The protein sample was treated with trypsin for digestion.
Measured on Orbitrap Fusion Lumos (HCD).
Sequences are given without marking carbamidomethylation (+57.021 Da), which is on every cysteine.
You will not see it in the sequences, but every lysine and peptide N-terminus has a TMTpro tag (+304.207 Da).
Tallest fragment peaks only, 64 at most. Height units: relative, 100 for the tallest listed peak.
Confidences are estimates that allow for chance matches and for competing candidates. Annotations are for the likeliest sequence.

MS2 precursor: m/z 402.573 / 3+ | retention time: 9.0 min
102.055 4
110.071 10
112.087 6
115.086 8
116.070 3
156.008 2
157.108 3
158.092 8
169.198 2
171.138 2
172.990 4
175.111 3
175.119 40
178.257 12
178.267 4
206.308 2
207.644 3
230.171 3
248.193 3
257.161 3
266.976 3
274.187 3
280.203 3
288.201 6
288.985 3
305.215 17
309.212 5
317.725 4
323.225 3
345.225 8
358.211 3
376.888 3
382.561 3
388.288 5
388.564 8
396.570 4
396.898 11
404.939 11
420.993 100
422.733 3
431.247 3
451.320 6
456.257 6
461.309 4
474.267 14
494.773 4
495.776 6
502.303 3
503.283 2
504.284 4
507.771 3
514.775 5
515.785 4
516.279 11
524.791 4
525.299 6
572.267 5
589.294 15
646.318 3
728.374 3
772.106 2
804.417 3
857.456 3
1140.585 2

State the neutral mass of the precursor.
Take the m/z, subtract 1.00728, multiply what remains by 3, and you get 1204.697 Da.

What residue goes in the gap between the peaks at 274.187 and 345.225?
A residue mass of 71.037, that of alanine (A), matches the observed gap of 71.038.

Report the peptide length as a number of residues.
7 amino acid residues.

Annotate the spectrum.
y1 +R = 175.119 | y2 +V = 274.187 | y3 +A = 345.225 | y4 +E = 474.267 | y5 +D = 589.294 | b2²⁺ +RR = 309.212 | b4²⁺ +DE = 431.247 | y1-H2O = 157.108 | y1-NH3 = 158.092 | y2-NH3 = 257.161 | y4-H2O = 456.257 | y5-NH3 = 572.267 | y6-NH3 = 728.374 | b3-NH3²⁺ = 358.211 | b4-NH3²⁺ = 422.733 | precursor-H2O³⁺ = 396.570 | precursor-NH3³⁺ = 396.898 | imm E = 102.055 | imm R-NH3 = 112.087 | tag ion = 305.215

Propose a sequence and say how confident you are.
RRDEAVR
Certainty: very strong
Not ruled out: n/a

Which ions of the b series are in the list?
b2 and b4.

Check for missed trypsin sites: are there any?
Uncut after R1 and R2; total 2.